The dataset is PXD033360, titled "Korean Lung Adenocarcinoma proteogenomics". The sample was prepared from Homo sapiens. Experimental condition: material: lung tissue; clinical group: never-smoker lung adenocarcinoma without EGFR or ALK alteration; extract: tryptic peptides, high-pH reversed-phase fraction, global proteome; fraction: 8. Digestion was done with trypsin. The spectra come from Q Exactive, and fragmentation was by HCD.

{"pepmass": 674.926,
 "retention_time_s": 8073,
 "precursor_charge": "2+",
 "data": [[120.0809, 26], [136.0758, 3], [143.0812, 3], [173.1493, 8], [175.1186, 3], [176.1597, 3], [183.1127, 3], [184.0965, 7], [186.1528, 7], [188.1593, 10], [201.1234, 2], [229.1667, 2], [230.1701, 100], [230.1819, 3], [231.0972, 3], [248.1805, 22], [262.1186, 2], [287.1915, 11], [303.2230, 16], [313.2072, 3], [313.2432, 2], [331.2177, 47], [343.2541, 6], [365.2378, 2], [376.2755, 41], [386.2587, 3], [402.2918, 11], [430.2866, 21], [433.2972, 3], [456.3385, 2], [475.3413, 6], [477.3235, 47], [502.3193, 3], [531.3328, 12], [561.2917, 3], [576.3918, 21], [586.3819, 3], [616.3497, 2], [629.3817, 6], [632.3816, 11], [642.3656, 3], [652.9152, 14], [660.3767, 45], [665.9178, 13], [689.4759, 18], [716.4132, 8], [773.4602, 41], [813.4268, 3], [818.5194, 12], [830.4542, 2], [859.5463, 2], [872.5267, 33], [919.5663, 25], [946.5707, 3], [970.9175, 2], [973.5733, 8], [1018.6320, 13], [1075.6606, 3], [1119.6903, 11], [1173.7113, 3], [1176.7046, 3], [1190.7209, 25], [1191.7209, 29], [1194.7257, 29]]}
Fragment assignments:
376.28 y1 +K[+229.1629]
477.32 y2 +T
576.39 y3 +V
689.48 y4 +L
818.52 y5 +E
919.57 y6 +T
1018.63 y7 +V
331.22 b1 +[+229.1629]-T
430.29 b2 +V
531.33 b3 +T
660.38 b4 +E
773.46 b5 +L
872.53 b6 +V
973.57 b7 +T
642.37 b4-H2O
303.22 a1
402.29 a2
632.38 a4
665.92 precursor-H2O++
183.11 int. VT-H2O
201.12 int. VT
231.10 int. TE
230.17 tag ion
ID: [+229.1629]-TVTELVTK[+229.1629] [confident, 99%]
Formula: C55[13C]8H111N11[15N]2O18
Cleavages seen: 7 of 7
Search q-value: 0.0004
From protein: pre-rRNA 2'-O-ribose RNA methyltransferase FTSJ3 (FTSJ3, Q8IY81)
Location: 226-233
Neutral mass: 1347.837 Da